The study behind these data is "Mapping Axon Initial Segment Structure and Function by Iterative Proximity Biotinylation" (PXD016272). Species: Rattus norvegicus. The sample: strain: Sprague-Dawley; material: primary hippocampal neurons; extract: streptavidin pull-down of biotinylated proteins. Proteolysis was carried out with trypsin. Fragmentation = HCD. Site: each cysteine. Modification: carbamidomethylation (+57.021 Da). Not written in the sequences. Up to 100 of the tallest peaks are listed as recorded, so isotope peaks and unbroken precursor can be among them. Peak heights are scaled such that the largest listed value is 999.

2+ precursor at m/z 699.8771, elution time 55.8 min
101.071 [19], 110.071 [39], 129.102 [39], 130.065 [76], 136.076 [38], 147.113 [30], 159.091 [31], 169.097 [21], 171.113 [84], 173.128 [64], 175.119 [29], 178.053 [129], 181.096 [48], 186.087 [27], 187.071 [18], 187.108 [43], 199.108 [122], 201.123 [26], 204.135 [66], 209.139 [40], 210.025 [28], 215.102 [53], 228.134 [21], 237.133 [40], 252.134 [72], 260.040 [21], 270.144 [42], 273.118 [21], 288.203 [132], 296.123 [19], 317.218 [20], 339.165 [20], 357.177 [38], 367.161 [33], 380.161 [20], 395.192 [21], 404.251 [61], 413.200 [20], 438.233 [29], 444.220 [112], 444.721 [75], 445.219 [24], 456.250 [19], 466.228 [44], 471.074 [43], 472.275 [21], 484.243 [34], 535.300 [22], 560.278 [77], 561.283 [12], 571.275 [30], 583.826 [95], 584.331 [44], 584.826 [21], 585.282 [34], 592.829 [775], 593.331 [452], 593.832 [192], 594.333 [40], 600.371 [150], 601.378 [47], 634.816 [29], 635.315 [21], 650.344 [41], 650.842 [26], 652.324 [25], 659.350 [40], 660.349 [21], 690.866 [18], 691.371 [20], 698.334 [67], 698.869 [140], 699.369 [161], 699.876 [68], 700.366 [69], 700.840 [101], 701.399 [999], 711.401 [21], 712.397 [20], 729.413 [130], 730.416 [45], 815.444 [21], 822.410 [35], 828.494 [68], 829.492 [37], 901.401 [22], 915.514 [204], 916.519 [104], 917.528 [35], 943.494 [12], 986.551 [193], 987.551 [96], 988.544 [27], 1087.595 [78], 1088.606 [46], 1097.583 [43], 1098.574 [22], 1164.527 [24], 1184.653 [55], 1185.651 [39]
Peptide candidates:
1. VDPTASVEPVSLGK [high, 99%]
Mods: none; Molecular formula: C61H103N15O22; Mass error: -0.4 ppm; Cleavages seen: 12 of 13; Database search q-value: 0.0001; Protein: G protein-regulated inducer of neurite outgrowth 1 (Gprin1, A0A8I6AJM0); Species: Rattus norvegicus
Peak identities: 129.102: y1-H2O, 147.113: y1, 171.113: internal-LG, 173.128: internal-SL-CO, 181.096: internal-PT-H2O, 187.108: a2, 199.108: internal-PT, 201.123: internal-SL, 204.135: y2, 215.102: b2, 252.134: internal-PTA-H2O, 270.144: internal-PTA, 317.218: y3, 357.177: internal-PTAS, 395.192: b4-H2O, 404.251: y4, 413.200: b4, 466.228: b5-H2O, 484.243: b5, 535.300: y11-H2O++, 571.275: b6, 583.826: y12-H2O++, 584.331: y12-H2O++ M+1, 592.829: y12++, 593.331: y12++ M+1, 593.832: y12++ M+2, 594.333: y12++ M+3, 600.371: y6, 601.378: y6 M+1, 650.344: y13++, 650.842: y13++ M+1, 652.324: b7-H2O, 690.866: prec-H2O++, 691.371: prec-NH3++, 699.876: prec++, 711.401: y7-H2O, 729.413: y7, 730.416: y7 M+1, 915.514: y9, 916.519: y9 M+1, 917.528: y9 M+2, 986.551: y10, 987.551: y10 M+1, 1087.595: y11, 1088.606: y11 M+1, 1184.653: y12, 1185.651: y12 M+1